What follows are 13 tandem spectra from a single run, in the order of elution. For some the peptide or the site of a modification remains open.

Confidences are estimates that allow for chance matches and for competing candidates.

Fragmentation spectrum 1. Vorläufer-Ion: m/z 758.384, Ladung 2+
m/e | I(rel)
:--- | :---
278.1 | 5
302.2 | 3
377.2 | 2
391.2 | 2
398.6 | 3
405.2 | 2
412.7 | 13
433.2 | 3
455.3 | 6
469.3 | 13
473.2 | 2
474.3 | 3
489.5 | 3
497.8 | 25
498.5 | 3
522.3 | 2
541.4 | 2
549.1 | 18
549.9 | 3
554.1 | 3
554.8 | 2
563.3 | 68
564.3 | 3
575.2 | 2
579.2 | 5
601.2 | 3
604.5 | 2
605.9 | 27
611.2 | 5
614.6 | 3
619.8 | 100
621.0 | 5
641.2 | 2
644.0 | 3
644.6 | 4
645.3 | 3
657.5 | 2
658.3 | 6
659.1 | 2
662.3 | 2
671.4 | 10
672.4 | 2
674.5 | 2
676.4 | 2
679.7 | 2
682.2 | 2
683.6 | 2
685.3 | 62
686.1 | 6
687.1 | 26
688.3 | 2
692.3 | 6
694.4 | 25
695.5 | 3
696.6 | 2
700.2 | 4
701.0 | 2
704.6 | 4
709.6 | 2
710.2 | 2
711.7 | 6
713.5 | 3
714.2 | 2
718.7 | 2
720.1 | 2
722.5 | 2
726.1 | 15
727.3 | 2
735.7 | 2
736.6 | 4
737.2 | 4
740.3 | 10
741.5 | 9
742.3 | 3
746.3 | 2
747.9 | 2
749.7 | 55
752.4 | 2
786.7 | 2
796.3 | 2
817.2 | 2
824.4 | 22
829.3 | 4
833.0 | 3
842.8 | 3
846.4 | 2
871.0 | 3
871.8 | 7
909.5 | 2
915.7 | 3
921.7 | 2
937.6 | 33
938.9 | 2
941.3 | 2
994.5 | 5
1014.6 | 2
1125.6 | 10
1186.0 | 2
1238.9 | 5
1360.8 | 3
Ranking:
#1 [TMT6plex]-TGNGQHIGMIMQ, probability 0.99
Formula: C60[13C]4H107N18[15N]O19S2 | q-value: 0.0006
Labelled peaks: 278.1 y_2; 391.2 y_3; 579.2 y_5; 692.3 y_6; 824.4 b_6; 412.7 b_6^2; 937.6 b_7; 469.3 b_7^2; 994.5 b_8; 497.8 b_8^2; 1125.6 b_9; 563.3 b_9^2; 619.8 b_10^2; 685.3 b_11^2; 474.3 a_3; 909.5 a_7; 749.7 prec-18^2

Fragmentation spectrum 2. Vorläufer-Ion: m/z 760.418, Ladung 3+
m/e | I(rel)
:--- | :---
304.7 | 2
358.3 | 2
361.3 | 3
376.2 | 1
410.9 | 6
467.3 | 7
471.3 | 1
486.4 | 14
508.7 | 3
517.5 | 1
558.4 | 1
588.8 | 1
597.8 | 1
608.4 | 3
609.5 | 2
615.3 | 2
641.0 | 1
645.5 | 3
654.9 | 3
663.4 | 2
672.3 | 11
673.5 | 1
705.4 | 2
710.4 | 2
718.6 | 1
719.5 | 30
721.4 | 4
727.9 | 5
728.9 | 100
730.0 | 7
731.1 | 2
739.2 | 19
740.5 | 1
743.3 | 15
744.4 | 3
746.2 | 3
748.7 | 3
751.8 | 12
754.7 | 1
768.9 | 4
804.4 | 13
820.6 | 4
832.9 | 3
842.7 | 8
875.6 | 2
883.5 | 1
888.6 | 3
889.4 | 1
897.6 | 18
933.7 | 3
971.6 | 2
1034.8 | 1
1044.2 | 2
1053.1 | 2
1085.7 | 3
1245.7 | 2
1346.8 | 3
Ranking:
#1 [TMT6plex]-QIHIVLTC[Carbamidomethyl]NQ[Deamidated]VAGEPTIR, probability 0.95
Formula: C96[13C]4H168N27[15N]O30S | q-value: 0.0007
Labelled peaks: 486.4 y_4; 672.3 y_6; 743.3 y_7; 842.7 y_8; 971.6 y_9; 1085.7 y_10; 1245.7 y_11; 1346.8 y_12; 608.4 b_3; 304.7 b_3^2; 361.3 b_4^2; 820.6 b_5; 410.9 b_5^2; 933.7 b_6; 467.3 b_6^2; 654.9 b_9^2; 719.5 b_10^2; 768.9 b_11^2; 804.4 b_12^2; 832.9 b_13^2; 897.6 b_14^2; 888.6 b_14-18^2; 744.4 y_7 13C

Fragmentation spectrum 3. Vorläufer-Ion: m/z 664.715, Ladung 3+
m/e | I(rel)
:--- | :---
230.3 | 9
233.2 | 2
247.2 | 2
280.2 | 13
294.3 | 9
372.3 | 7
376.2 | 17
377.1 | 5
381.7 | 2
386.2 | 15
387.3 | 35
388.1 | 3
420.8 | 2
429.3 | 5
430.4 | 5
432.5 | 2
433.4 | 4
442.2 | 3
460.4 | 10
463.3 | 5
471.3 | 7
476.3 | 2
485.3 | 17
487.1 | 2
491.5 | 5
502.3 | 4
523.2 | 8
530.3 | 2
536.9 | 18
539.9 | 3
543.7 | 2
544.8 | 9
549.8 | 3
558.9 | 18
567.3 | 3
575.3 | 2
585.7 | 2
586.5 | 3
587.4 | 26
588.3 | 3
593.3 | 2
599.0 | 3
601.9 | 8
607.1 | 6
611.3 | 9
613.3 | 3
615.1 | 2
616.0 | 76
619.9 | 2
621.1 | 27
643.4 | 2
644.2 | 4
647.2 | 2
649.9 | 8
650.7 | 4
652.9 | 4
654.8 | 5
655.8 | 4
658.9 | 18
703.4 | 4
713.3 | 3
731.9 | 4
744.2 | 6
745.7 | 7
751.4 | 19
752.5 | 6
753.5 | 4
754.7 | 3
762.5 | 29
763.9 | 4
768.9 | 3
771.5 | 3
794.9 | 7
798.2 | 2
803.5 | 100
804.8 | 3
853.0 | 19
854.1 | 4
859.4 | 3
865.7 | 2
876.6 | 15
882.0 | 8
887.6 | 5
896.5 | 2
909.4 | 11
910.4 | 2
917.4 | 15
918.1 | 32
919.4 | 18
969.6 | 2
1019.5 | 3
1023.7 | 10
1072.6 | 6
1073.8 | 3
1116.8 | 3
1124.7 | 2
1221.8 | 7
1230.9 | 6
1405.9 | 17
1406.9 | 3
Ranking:
#1 [TMT6plex]-K[TMT6plex]PSPTFNPYDVLR, probability 0.99
Formula: C87[13C]8H148N20[15N]2O24 | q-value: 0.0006
Labelled peaks: 387.3 y_3; 502.3 y_4; 762.5 y_6; 876.6 y_7; 1023.7 y_8; 1124.7 y_9; 1221.8 y_10; 611.3 y_10^2; 1405.9 y_12; 587.4 b_1; 294.3 b_1^2; 771.5 b_3; 386.2 b_3^2; 969.6 b_5; 1116.8 b_6; 558.9 b_6^2; 1230.9 b_7; 616.0 b_7^2; 803.5 b_10^2; 853.0 b_11^2; 909.4 b_12^2; 485.3 y_4-17 or b_5^2; 658.9 prec-18^3; 388.1 y_3 13C; 588.3 b_1 13C; 1406.9 y_12 13C

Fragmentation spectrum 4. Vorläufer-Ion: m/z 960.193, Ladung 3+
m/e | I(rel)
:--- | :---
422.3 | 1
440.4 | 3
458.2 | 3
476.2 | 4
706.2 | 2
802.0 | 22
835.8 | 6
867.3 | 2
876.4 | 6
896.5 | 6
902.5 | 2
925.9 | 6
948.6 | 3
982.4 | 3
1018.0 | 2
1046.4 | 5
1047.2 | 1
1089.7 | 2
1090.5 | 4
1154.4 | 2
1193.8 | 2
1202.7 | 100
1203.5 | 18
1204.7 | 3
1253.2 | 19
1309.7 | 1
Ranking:
#1 SSSLTPQSGAIVGGLLATRPDVVSAPIER, probability 0.90
Formula: C124H212N36O42 | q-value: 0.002
Labelled peaks: 706.2 y_13^2; 876.4 y_17^2; 982.4 y_19^2; 1018.0 y_20^2; 1089.7 y_22^2; 1202.7 y_24^2; 802.0 y_24^3; 902.5 y_27^3; 476.2 b_5; 458.2 b_5-18

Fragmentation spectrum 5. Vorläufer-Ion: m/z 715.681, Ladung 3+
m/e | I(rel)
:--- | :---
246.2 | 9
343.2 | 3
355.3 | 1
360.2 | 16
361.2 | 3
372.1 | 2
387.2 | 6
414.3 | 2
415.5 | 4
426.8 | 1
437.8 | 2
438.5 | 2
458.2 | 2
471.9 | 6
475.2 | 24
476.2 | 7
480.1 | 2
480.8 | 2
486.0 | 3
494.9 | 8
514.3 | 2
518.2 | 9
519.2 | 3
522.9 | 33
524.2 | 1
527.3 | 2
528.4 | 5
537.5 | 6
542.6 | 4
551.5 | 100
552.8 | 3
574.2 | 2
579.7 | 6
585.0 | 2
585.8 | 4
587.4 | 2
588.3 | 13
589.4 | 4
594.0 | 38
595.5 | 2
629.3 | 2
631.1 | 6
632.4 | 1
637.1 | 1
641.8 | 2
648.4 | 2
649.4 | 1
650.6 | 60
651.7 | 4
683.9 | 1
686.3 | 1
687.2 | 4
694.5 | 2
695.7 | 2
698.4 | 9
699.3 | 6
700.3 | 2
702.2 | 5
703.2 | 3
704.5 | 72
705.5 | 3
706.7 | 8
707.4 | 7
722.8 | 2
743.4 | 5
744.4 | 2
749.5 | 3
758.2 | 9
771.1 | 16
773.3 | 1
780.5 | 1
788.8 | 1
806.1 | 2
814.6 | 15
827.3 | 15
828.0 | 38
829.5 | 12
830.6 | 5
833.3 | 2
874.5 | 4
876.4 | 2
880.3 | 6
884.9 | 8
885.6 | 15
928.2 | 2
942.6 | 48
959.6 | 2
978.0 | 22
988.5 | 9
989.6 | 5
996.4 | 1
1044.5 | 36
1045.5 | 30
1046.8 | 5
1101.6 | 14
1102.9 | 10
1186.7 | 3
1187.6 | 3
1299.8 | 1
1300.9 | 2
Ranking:
#1 [TMT6plex]-VAQTGGMNIPNMALMC[Carbamidomethyl]AH, probability 0.90
Formula: C86[13C]4H150N25[15N]O26S4 | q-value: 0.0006
Labelled peaks: 387.2 y_3; 518.2 y_4; 1044.5 y_9; 522.9 y_9^2; 528.4 b_3; 743.4 b_6; 874.5 b_7; 988.5 b_8; 494.9 b_8^2; 1101.6 b_9; 551.5 b_9^2; 758.2 b_13^2; 814.6 b_14^2; 519.2 y_4 13C; 744.4 b_6 13C; 989.6 b_8 13C

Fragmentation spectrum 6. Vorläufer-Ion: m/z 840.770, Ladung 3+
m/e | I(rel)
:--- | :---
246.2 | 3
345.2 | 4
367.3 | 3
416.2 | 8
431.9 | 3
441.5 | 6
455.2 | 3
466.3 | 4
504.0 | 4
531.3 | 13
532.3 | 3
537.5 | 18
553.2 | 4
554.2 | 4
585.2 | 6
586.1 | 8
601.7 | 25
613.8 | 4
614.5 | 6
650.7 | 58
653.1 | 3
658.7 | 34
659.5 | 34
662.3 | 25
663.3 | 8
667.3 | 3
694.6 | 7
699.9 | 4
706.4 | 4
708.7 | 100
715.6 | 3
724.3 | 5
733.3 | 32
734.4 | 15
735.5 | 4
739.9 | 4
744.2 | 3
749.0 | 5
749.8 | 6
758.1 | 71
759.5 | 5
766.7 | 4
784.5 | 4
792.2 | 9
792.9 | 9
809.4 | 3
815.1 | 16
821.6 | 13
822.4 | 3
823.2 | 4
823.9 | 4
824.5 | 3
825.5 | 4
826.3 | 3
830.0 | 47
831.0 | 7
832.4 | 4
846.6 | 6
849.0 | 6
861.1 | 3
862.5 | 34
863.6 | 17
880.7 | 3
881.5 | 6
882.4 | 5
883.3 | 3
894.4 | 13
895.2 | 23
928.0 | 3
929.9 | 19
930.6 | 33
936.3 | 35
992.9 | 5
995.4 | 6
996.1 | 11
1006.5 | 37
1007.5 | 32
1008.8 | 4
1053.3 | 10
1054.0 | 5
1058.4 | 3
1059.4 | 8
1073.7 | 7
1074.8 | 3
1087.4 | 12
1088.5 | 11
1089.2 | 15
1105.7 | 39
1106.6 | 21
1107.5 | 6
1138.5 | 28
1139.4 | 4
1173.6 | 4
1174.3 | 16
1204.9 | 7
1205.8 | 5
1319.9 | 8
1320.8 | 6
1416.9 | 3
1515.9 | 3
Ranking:
#1 [TMT6plex]-HVALPDPNQDVVC[Carbamidomethyl]LAMDAVAR, probability 0.99
Formula: C105[13C]4H179N30[15N]O33S2 | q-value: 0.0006
Labelled peaks: 246.2 y_2; 345.2 y_3; 416.2 y_4; 531.3 y_5; 662.3 y_6; 733.3 y_7; 846.6 y_8; 1006.5 y_9; 1105.7 y_10; 553.2 y_10^2; 830.0 y_15^2; 936.3 y_17^2; 367.3 b_1; 466.3 b_2; 862.5 b_6; 1073.7 b_8; 601.7 b_9^2; 658.7 b_10^2; 708.7 b_11^2; 758.1 b_12^2; 894.4 b_14^2; 929.9 b_15^2; 1053.3 b_17^2; 1138.5 b_19^2; 537.5 b_8^2 or b_3; 532.3 y_5 13C; 663.3 y_6 13C; 734.4 y_7 13C; 863.6 b_6 13C; 1074.8 b_8 13C; 1106.6 y_10 13C

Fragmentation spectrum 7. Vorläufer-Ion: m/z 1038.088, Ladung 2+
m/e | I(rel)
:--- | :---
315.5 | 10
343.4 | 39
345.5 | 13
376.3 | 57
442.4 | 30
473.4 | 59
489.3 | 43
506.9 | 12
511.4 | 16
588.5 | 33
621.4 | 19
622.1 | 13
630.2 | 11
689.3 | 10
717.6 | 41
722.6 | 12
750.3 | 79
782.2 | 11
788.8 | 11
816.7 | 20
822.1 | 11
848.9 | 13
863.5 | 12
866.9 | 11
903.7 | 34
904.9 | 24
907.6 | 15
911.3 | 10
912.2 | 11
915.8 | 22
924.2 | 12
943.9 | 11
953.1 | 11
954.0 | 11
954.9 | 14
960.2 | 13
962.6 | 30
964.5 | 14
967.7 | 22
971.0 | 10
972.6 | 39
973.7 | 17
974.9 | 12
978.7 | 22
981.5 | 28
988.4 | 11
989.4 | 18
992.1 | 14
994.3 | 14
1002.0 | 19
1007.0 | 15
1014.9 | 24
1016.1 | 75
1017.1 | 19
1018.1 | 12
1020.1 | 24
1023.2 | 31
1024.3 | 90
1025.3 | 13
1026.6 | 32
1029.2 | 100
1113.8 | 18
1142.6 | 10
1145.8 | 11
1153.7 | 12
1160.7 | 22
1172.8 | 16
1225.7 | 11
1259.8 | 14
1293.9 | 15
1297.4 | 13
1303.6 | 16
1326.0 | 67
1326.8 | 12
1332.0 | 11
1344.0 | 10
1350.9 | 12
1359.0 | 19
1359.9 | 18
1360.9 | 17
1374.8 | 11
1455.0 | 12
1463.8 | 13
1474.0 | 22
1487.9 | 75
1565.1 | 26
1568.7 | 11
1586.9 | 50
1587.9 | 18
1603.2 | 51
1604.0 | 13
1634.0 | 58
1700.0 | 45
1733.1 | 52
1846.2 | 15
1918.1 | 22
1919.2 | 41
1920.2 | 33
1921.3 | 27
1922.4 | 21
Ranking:
#1 [TMT6plex]-DYLQ[Deamidated]PDVVTVLEPK[TMT6plex], probability 0.95
Formula: C90[13C]8H157N17[15N]2O29 | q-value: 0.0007
Labelled peaks: 376.3 y_1; 473.4 y_2; 1113.8 y_8; 1326.0 y_10; 1455.0 y_11; 621.4 b_3; 750.3 b_4; 962.6 b_6; 1160.7 b_8; 1474.0 b_11; 1700.0 b_13; 722.6 a_4; 1029.2 prec-18^2; 1326.8 y_10 13C

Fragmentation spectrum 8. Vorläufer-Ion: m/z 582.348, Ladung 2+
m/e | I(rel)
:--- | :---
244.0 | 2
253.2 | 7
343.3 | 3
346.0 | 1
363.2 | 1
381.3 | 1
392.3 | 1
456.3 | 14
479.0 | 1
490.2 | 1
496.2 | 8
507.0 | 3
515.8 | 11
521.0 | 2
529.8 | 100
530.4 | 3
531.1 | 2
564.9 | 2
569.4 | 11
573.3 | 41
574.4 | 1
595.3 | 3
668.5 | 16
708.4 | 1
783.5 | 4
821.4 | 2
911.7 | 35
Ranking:
#1 [TMT6plex]-ILIVDQFS, probability 0.99
Formula: C52[13C]4H91N10[15N]O15 | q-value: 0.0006
Labelled peaks: 253.2 y_2; 496.2 y_4; 595.3 y_5; 343.3 b_1; 456.3 b_2; 569.4 b_3; 668.5 b_4; 783.5 b_5; 911.7 b_6; 573.3 prec-18^2

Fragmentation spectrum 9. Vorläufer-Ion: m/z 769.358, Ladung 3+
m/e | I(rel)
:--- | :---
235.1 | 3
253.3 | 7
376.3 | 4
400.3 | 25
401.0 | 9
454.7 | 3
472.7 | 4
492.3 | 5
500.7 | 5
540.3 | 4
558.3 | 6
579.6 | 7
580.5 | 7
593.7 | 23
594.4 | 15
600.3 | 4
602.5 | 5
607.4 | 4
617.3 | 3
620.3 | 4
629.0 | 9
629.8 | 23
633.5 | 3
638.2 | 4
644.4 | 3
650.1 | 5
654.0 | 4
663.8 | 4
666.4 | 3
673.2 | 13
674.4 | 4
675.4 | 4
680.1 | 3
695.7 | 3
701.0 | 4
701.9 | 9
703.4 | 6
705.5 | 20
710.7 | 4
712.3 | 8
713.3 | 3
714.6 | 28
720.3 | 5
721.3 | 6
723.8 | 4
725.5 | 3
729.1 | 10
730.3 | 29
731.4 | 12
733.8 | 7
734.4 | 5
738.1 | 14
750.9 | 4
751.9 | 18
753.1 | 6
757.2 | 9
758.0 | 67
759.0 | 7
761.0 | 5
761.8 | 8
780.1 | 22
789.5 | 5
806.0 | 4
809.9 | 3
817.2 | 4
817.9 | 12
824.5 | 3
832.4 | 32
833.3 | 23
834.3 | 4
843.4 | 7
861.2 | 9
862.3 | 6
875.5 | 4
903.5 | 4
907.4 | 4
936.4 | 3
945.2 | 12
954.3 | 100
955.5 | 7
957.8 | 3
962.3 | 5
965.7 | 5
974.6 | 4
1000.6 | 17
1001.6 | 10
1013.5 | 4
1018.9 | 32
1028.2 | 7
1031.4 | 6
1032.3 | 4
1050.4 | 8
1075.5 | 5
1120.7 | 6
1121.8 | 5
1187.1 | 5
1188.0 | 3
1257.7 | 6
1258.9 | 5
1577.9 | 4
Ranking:
#1 [TMT6plex]-VADWMPAWASTMGDGTFPH, probability 0.99
Formula: C102[13C]4H149N24[15N]O29S2 | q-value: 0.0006
Labelled peaks: 558.3 y_5; 673.2 y_6; 730.3 y_7; 861.2 y_8; 962.3 y_9; 654.0 y_12^2; 738.1 y_14^2; 832.4 b_5; 1000.6 b_7; 1257.7 b_9; 629.8 b_9^2; 817.9 b_13^2; 903.5 b_15^2; 235.1 y_2-18; 540.3 y_5-18; 712.3 y_7-18; 843.4 y_8-18; 729.1 y_14-18^2; 714.6 b_11-18^2; 780.1 b_12-18^2; 1018.9 b_17-18^2; 400.3 y_3 or b_2; 945.2 b_16-18^2 or y_17-18^2; 954.3 y_17^2 or b_16^2; 674.4 y_6 13C; 713.3 y_7-18 13C; 731.4 y_7 13C; 862.3 y_8 13C; 1001.6 b_7 13C; 1258.9 b_9 13C

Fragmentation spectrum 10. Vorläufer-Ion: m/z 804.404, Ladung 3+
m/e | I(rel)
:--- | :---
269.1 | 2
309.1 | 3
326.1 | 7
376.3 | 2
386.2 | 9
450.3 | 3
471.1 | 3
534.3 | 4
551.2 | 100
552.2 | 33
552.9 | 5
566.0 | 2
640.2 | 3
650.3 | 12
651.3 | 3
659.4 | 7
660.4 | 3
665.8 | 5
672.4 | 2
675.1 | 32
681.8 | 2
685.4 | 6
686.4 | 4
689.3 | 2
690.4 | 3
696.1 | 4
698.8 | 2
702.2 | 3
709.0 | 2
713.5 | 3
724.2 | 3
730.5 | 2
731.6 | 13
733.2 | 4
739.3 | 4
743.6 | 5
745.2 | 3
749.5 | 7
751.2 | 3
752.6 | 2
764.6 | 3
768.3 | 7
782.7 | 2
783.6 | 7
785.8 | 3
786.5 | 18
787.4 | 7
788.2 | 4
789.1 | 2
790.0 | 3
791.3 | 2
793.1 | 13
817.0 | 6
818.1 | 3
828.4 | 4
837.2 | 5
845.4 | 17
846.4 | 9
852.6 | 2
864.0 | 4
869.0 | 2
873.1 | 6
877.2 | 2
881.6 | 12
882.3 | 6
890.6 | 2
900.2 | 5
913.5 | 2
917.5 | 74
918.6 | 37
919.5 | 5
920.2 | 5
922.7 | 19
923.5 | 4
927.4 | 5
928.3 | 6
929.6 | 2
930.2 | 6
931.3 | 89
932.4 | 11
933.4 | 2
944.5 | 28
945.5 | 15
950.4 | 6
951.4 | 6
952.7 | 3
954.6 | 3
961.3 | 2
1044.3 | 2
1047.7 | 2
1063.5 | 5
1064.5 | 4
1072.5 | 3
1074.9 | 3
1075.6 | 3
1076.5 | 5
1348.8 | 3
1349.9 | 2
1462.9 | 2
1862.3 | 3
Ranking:
#1 [TMT6plex]-LQTLTMPGNYLNGEVPQC[Carbamidomethyl]F, probability 0.99
Formula: C104[13C]4H168N25[15N]O32S2 | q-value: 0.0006
Labelled peaks: 326.1 y_2; 551.2 y_4; 650.3 y_5; 950.4 y_8; 1063.5 y_9; 685.4 b_4; 786.5 b_5; 917.5 b_6; 1348.8 b_10; 675.1 b_10^2; 731.6 b_11^2; 817.0 b_13^2; 881.6 b_14^2; 931.3 b_15^2; 534.3 y_4-17; 552.2 y_4 13C; 651.3 y_5 13C; 787.4 b_5 13C; 918.6 b_6 13C; 1064.5 y_9 13C; 1349.9 b_10 13C

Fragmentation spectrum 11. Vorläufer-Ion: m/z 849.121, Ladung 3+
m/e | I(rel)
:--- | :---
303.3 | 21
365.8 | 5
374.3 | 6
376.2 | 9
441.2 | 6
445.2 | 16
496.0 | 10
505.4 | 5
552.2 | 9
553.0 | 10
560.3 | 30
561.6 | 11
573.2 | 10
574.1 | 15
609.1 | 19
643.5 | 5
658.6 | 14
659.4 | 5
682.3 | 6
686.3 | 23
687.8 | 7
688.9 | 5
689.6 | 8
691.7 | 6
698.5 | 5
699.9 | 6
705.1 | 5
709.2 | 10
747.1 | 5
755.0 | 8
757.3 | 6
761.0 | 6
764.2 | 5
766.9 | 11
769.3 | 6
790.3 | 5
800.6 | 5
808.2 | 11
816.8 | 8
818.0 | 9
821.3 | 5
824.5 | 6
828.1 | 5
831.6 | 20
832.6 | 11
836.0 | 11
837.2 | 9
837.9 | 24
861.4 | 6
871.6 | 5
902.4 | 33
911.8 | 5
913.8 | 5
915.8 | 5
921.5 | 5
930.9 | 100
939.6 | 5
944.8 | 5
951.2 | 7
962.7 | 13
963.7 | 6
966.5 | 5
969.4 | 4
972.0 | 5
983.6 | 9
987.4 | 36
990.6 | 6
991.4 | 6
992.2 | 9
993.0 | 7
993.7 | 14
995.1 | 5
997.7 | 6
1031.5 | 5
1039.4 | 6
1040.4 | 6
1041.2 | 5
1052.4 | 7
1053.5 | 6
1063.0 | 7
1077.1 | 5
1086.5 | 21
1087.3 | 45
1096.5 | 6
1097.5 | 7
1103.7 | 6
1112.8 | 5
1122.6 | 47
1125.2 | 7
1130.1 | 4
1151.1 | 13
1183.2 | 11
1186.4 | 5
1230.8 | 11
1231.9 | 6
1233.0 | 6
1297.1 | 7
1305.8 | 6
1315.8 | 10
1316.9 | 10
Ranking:
#1 [TMT6plex]-AEANFVELLVTEQ[Deamidated]NAIQAAGAR, probability 0.90
Formula: C108[13C]4H182N29[15N]O37 | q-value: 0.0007
Labelled peaks: 303.3 y_3; 374.3 y_4; 445.2 y_5; 573.2 y_6; 686.3 y_7; 871.6 y_9; 1230.8 y_12; 861.4 b_6; 990.6 b_7; 496.0 b_7^2; 1103.7 b_8; 1315.8 b_10; 709.2 b_11^2; 837.9 b_13^2; 930.9 b_15^2; 987.4 b_16^2; 1122.6 b_19^2; 983.6 y_10-17; 1086.5 b_18^2 or b_8-17; 1231.9 y_12 13C

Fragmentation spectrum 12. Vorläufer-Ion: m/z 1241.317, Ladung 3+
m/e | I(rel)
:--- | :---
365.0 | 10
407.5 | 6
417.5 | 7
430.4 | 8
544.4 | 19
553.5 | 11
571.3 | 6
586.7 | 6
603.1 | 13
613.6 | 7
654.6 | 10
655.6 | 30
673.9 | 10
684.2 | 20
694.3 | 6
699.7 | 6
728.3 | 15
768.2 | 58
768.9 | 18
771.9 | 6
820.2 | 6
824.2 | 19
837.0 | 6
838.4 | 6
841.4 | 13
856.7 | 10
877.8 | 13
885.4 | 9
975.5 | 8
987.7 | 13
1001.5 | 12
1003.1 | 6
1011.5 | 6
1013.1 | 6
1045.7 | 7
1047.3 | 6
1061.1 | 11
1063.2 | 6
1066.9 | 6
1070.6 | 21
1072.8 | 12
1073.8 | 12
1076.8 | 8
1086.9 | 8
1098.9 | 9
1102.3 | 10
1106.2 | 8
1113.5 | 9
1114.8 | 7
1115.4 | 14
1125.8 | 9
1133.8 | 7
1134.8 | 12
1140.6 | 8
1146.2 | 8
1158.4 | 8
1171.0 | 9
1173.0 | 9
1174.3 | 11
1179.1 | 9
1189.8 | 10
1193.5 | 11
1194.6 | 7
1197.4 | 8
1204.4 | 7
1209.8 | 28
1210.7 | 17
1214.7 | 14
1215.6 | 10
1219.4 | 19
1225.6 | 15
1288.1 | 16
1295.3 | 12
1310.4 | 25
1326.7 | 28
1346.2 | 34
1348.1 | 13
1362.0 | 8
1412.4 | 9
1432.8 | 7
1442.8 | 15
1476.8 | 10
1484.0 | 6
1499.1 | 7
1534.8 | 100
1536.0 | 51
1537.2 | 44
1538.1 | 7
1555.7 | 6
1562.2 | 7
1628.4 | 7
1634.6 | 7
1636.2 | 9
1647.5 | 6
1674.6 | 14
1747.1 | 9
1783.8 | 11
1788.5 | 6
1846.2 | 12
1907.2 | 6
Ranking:
#1 [TMT6plex]-QAAIAC[Carbamidomethyl]MGTVISQLGDELVPEVHAC[Carbamidomethyl]LPTLLER with an M+1 precursor, probability 0.90
Formula: C158[13C]4H271N42[15N]O50S3
Labelled peaks: 728.3 y_6; 365.0 y_6^2; 841.4 y_7; 1001.5 y_8; 1209.8 y_10; 1534.8 y_13; 768.2 y_13^2; 1747.1 y_15; 975.5 b_7; 1432.8 b_12; 1214.7 b_10-18; 1210.7 y_10 13C; 1215.6 b_10-18 13C; 1536.0 y_13 13C

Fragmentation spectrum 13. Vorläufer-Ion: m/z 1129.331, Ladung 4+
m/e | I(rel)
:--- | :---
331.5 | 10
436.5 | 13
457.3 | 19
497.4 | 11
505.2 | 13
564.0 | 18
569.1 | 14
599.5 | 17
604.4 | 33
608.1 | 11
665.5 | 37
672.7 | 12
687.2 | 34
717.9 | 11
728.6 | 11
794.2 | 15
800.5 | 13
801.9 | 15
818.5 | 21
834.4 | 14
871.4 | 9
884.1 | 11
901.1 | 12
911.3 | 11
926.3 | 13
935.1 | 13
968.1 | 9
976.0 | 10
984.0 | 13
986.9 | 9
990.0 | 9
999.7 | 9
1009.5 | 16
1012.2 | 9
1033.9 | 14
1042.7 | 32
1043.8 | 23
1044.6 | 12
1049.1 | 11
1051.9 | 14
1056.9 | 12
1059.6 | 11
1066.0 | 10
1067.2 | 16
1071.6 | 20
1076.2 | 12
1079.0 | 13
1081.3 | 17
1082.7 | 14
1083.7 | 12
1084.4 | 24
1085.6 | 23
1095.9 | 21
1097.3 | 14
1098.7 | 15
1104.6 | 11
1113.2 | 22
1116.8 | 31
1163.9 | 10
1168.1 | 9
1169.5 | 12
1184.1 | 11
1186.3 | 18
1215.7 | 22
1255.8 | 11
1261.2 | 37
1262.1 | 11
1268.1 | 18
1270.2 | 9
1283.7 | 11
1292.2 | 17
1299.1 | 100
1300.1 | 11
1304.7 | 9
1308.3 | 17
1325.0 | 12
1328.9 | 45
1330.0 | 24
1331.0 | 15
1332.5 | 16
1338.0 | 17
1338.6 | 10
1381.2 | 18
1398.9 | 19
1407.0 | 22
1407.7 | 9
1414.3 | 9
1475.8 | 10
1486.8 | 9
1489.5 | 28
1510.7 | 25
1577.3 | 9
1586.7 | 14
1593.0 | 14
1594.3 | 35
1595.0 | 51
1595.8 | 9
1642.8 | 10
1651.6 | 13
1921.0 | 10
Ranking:
#1 [TMT6plex]-TVQELAAN[Deamidated]SAIPIINALDDFAHPC[Carbamidomethyl]QM[Oxidation]LC[Carbamidomethyl]DLQTIVEK[TMT6plex], probability 0.45
#2 [TMT6plex]-TVQELAANSAIPIIN[Deamidated]ALDDFAHPC[Carbamidomethyl]QM[Oxidation]LC[Carbamidomethyl]DLQTIVEK[TMT6plex], probability 0.25
Labelled peaks for the first candidate: 505.2 y_2; 604.4 y_3; 818.5 y_5; 1059.6 y_7; 1595.0 y_11; 687.2 b_4; 800.5 b_5; 871.4 b_6; 1215.7 b_10; 1328.9 b_11; 1268.1 b_22^2; 1042.7 y_7-17; 1407.7 b_12-18; 1043.8 y_7-17 13C; 1330.0 b_11 13C; 1595.8 y_11 13C

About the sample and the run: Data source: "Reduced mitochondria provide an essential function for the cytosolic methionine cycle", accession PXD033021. Sample: Paratrimastix pyriformis. Experimental condition: material: cells; tmt channels: differential centrifugation subcellular fractions (LOPIT). Enzymatic digestion was performed using trypsin. The instrument was Orbitrap Fusion, and the fragmentation method was CID. Expect fragment mass errors of up to 0.5 m/z.